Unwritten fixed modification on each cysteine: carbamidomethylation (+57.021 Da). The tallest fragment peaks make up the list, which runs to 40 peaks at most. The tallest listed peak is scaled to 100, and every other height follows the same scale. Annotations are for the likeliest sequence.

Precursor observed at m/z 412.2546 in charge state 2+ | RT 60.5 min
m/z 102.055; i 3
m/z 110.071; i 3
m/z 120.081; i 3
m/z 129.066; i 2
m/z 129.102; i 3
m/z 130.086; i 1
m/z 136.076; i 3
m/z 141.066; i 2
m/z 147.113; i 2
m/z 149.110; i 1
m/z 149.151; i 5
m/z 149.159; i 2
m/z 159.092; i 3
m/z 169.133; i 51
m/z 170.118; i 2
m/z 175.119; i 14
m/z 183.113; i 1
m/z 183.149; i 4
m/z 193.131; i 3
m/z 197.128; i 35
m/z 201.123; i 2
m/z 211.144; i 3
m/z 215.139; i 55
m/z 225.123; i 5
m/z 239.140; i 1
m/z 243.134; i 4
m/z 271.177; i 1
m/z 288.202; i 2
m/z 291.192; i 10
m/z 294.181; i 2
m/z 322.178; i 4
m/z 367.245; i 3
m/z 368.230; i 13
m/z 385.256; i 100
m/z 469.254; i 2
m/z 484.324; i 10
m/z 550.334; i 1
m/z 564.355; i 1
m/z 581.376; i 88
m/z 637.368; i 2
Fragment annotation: a1+ (102.055) | int PV-CO (169.133) | y1+ (175.119) | int LP-CO (183.149) | int PV (197.128) | int LP (211.144) | a2+ (215.139) | b2-H2O+ (225.123) | b2+ (243.134) | y2-NH3+ (271.177) | y2+ (288.202) | y5++ (291.192) | int PVP (294.181) | b3-H2O+ (322.178) | y3-H2O+ (367.245) | y3-NH3+ (368.230) | y3+ (385.256) | y4+ (484.324) | y5-NH3+ (564.355) | y5+ (581.376)
Best candidate: ELPVPIR
How sure: 0.99
Calculated mass: 822.4963 Da
Precursor error: -2.1 ppm
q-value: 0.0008
Taxon: Homo sapiens
Cleavage: one end was not made by the enzyme
Order taken from the database: E1-L2

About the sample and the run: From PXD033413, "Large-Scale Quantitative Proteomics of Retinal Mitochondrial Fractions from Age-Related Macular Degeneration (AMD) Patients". Organism of origin: Homo sapiens. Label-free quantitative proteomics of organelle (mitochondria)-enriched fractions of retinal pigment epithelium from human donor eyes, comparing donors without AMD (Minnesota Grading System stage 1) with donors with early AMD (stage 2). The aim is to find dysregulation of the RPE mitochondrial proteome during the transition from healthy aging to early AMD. The sample was digested using trypsin. The data come from Orbitrap Fusion Lumos.